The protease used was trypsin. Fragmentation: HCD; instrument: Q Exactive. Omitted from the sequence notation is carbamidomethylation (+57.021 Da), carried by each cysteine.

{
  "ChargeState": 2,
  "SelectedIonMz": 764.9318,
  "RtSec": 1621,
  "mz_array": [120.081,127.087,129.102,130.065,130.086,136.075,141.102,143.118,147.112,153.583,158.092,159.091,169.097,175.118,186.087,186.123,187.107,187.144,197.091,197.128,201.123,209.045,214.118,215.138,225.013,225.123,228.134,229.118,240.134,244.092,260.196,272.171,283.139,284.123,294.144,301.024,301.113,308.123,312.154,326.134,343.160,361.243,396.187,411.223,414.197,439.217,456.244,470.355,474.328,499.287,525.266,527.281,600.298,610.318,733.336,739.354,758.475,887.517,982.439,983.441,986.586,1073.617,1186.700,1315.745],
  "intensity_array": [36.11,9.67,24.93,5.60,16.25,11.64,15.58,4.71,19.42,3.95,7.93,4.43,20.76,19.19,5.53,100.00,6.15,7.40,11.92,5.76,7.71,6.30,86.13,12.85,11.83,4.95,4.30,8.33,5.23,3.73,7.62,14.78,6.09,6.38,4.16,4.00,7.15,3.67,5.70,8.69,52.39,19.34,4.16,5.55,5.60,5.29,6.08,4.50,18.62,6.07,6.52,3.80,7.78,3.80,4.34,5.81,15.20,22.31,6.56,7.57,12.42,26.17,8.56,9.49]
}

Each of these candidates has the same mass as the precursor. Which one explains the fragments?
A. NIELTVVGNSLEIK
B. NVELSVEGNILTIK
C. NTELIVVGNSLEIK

B, NVELSVEGNILTIK.

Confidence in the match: almost certain
Assignments: 129.102 y1-H2O, 130.086 y1-NH3, 147.112 y1, 169.097 internal SV-H2O, 186.123 a2, 187.107 internal SV, 187.144 internal LT-CO, 197.091 b2-NH3, 197.128 internal LT-H2O, 201.123 internal LS, 214.118 b2, 215.138 internal LT, 228.134 internal NI, 229.118 internal VE, 260.196 y2, 301.113 internal EGN, 326.134 b3-NH3, 343.160 b3, 361.243 y3, 414.197 internal EGNI, 439.217 b4-NH3, 456.244 b4, 474.328 y4, 525.266 b5-H2O, 758.475 y7, 887.517 y8, 986.586 y9, 1073.617 y10, 1186.700 y11, 1315.745 y12